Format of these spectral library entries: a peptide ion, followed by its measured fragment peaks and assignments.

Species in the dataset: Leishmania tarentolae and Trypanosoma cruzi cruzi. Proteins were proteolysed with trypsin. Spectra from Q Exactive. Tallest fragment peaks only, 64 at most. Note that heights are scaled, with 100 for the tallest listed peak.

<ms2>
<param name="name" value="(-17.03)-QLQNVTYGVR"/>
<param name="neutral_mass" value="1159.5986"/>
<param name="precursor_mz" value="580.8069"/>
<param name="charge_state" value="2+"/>
<masses>84.045 85.012 86.097 101.071 110.071 129.066 129.102 130.065 136.076 157.134 158.092 175.119 181.060 186.123 197.128 198.088 210.025 217.081 225.123 226.081 237.123 242.150 243.110 243.133 274.186 280.129 297.155 314.183 325.190 331.209 342.175 353.182 353.223 404.196 422.203 436.053 439.231 450.197 451.725 459.744 467.226 477.243 494.271 506.963 521.270 528.318 529.323 538.294 551.291 566.291 588.636 595.319 632.301 650.315 676.380 691.698 694.388 704.375 753.552 774.375 791.409 808.430 902.432 947.456</masses>
<heights>22 3 20 36 5 3 7 3 4 7 5 28 3 7 28 5 4 3 16 5 3 8 12 3 4 8 6 4 4 26 3 46 5 3 15 3 4 4 4 7 13 4 35 3 4 3 4 3 5 14 3 100 3 4 3 3 29 3 3 4 10 43 3 6</heights>
<ann>"a1+" "" "immonium L/I" "immonium Q" "" "" "" "" "immonium Y" "" "y1-NH3+" "y1+" "" "" "a2+" "" "" "" "b2+" "" "" "int LQ" "int QN" "" "y2+" "" "" "y3-NH3+" "a3+" "y3+" "int QNV" "b3+" "" "" "" "" "a4+" "b4-NH3+" "" "y8-H2O++" "b4+" "y4-NH3+" "y4+" "" "" "" "" "a5+" "" "b5+" "" "y5+" "" "b6-NH3+" "y6-H2O+" "" "y6+" "" "" "" "y7-NH3+" "y7+" "" ""</ann>
</ms2>
Reliability: 99%

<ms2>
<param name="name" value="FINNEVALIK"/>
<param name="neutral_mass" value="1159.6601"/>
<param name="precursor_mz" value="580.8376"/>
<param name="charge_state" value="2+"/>
<masses>84.081 86.097 87.056 88.040 97.680 103.055 110.072 120.081 129.102 130.087 147.113 147.124 185.129 212.068 228.134 229.094 233.165 242.187 244.093 253.167 260.197 261.160 284.197 341.109 343.163 358.136 373.280 375.204 414.199 440.179 444.319 457.202 509.358 511.215 525.264 527.284 528.242 543.388 596.303 607.275 613.336 624.298 641.323 654.421 672.428 737.384 754.404 771.367 786.473 883.487 900.516 911.486 1013.594</masses>
<heights>4 77 3 1 1 1 1 100 7 7 15 1 1 2 2 4 89 1 1 1 8 13 3 2 2 6 6 2 2 2 11 4 1 4 1 2 7 7 1 2 1 4 5 1 5 2 2 1 7 6 30 3 3</heights>
<ann>"immonium K-NH3" "immonium L/I" "immonium N" "" "" "" "" "immonium F" "y1-H2O+" "y1-NH3+" "y1+" "" "int AL" "" "int IN" "int NN" "a2+" "y2-H2O+" "int NE" "" "y2+" "b2+" "int VAL" "" "int NEV" "int NNE" "y3+" "b3+" "int NEVA" "" "y4+" "int NNEV" "" "" "" "" "" "y5+" "" "" "" "" "" "y6-H2O+" "y6+" "" "" "b7-NH3+" "y7+" "y8-NH3+" "y8+" "" "y9+"</ann>
</ms2>
Reliability: 99%